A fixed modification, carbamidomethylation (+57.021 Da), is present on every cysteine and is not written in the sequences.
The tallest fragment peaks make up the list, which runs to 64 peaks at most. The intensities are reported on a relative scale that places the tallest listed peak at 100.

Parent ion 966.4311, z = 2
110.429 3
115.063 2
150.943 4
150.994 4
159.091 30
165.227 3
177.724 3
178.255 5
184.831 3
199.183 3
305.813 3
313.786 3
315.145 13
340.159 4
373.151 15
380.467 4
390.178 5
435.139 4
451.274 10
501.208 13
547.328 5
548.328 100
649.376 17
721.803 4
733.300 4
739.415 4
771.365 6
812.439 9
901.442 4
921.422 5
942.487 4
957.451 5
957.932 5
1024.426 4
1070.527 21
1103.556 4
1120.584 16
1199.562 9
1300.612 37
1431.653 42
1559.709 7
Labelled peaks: 159.091: immonium W, 315.145: internal WQ, 373.151: b3, 451.274: y5, 501.208: b4, 548.328: y6, 649.376: y7, 733.300: b6, 812.439: y8, 1070.527: y10, 1199.562: y11, 1300.612: y12, 1431.653: y13, 1559.709: y14
Best candidate: DAWQMTEEEYTPPAGAK(+8.01) (99%)
Modified residues: a heavy SILAC label on K17
Chemical formula: C78[13C]6H122N18[15N]2O30S
Theoretical neutral mass: 1930.8498 Da
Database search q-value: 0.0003
From protein: Proteasome adapter and scaffold protein ECM29 (ECPAS, Q5VYK3)
Protein positions: 918-934
Taxon: Homo sapiens
Stretches of unproven order: D1-W3, P13-K17

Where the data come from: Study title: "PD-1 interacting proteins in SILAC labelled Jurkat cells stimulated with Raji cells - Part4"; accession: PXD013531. Sample source (organism): Homo sapiens. Jurkat-PD-1-OST cells mixed with SILAC heavy (Lys8/Arg10) Raji cells plus SEE, lysed in n-dodecyl-β-maltoside, Strep-Tactin affinity purification, trypsin digestion; Orbitrap Fusion Lumos HCD data-dependent acquisition. Conditions of this sample: strain: Jurkat T cells with heavy-labelled Raji B cells; material: PD-1-OST affinity-purified complexes from cell lysate; extract: Strep-Tactin affinity purification. The peptides come from proteins digested with trypsin. For these measurements the instrument was Orbitrap Fusion Lumos. These are deconvoluted peaks, so an ion of higher charge, the precursor included, can appear at its 1+ m/z.